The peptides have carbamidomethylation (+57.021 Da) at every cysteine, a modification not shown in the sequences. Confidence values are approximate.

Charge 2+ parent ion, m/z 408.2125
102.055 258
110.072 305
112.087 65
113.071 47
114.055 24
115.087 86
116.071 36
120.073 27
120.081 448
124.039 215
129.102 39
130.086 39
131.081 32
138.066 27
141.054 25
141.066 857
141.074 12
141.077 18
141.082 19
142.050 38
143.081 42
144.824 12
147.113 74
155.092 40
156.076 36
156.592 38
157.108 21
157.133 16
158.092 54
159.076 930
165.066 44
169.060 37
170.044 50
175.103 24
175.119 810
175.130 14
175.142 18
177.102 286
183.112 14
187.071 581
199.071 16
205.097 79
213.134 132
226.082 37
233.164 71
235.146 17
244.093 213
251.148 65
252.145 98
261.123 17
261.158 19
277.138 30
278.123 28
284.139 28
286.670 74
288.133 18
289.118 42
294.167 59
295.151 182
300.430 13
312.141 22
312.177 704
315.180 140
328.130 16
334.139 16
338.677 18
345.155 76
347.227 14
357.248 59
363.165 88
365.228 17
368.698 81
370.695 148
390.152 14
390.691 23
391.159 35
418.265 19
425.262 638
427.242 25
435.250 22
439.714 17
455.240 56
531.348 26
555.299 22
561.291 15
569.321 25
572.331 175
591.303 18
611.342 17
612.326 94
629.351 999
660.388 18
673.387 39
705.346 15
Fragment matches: 175.119 y1 +R; 312.177 y2 +H; 425.262 y3 +I; 572.331 y4 +F; 286.670 y4++; 629.351 y5 +G; 315.180 y5++; 187.071 b2 +GE; 244.093 b3 +G; 391.159 b4 +F; 157.108 y1-H2O; 158.092 y1-NH3; 294.167 y2-H2O; 295.151 y2-NH3; 555.299 y4-NH3; 612.326 y5-NH3; 370.695 y6-H2O++; 169.060 b2-H2O; 226.082 b3-H2O; 159.076 a2; 363.165 a4; 177.102 internal GF-CO; 205.097 internal GF; 233.164 internal FI-CO; 251.148 internal IH; 261.158 internal FI; 334.139 internal EGF; 455.240 internal GFIH; 102.055 immonium E; 110.072 immonium H; 112.087 immonium R-NH3; 120.081 immonium F
Proposed peptide: GEGFIHR
Posterior probability: 99%
Other contenders: none found
PTMs: none | Elemental formula: C36H54N12O10 | Mass error: +2.3 ppm | Matched intensity: 72% | Bonds covered: 5 of 6 | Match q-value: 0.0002 | Protein: Flagellar associated protein (CHLRE_14g614850v5, A0A2K3CXH6) | Neutral mass: 814.410 Da | Stretches of unproven order: G1-E2

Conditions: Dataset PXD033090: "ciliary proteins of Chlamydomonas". Sample origin: Chlamydomonas reinhardtii. The peptides come from proteins digested with trypsin. The instrument in this experiment was Q Exactive HF; ions were fragmented by HCD.